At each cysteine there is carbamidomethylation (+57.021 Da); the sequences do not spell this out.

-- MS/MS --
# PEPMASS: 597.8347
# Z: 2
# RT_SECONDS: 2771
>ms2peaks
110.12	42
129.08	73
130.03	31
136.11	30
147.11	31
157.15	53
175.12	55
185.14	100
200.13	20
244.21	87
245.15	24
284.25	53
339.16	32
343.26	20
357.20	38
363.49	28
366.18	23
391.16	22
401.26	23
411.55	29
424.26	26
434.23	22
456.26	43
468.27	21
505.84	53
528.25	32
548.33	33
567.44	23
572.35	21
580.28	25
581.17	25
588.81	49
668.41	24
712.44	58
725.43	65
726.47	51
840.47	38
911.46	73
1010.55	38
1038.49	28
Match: ALVAQLAHSER, probability 99%
PTMs: none | Molecular formula: C51H87N17O16 | Calculated monoisotopic mass: 1193.6517 Da | Explained intensity: 45% | Bonds covered: 7 of 10
Fragment ions: 110.12 [Imm-H], 157.15 [a2], 175.12 [y1], 185.14 [b2], 284.25 [b3], 391.16 [y3], 456.26 [y8++], 505.84 [y9++], 528.25 [y4], 588.81 [parent-H2O++], 712.44 [y6], 840.47 [y7], 911.46 [y8], 1010.55 [y9]

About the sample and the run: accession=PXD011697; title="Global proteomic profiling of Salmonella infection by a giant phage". Organism: Salmonella phage SPN3US. Sample details: material: cells; medium: M9CA medium with glucose. The proteins underwent trypsin digestion. Measurements were performed with Orbitrap Fusion Lumos as the instrument. Expect fragment mass errors of up to 0.5 m/z.